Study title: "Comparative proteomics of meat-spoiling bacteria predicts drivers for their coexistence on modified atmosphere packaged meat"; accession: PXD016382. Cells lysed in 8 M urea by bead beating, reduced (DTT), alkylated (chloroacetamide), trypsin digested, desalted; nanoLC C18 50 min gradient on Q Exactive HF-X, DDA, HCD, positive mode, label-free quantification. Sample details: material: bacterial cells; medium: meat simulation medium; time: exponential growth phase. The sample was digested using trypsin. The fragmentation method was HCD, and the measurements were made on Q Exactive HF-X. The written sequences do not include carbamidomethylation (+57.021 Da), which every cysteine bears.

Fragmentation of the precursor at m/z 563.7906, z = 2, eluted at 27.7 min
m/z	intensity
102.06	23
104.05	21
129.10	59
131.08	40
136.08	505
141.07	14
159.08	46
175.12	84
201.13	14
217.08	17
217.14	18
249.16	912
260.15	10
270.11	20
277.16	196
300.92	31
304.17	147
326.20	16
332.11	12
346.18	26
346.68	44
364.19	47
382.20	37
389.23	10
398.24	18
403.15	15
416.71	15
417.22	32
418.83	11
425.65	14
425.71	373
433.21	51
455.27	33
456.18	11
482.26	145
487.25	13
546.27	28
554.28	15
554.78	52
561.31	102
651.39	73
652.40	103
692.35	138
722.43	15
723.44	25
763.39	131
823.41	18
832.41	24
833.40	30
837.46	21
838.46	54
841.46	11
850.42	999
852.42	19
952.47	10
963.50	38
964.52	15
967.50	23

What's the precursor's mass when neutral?
1125.567 Da = 2 × (m/z − 1.00728).

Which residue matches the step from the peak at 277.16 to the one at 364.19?
Between the peaks lies a gap of 87.03, matching serine (S), for which the residue mass is 87.03.

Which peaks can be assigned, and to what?
y1 +R (175.12); y2 +E (304.17); y3 +E (433.21); y4 +K (561.31); y5 +M (692.35); y5²⁺ (346.68); y6 +A (763.39); y6²⁺ (382.20); y7 +S (850.42); y7²⁺ (425.71); y8 +I (963.50); y8²⁺ (482.26); b2 +YI (277.16); b3 +S (364.19); b7 (823.41); y7-H2O (832.41); y7-NH3 (833.40); y7-H2O²⁺ (416.71); b3-H2O (346.18); b4-H2O (417.22); a2 (249.16); precursor-H2O²⁺ (554.78); int(IS) (201.13); int(MK) (260.15); imm. E (102.06); imm. M (104.05); imm. Y (136.08)

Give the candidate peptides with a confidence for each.
YISAMKEER [99%]
Probably mixed in: ASEDAPVGPGPK, 2+, precursor 562.79. Ions: b2 (159.08); y4 (398.24); b4 (403.15); y5 (455.27); y7 (651.39); y8 (722.43); y9 (837.46)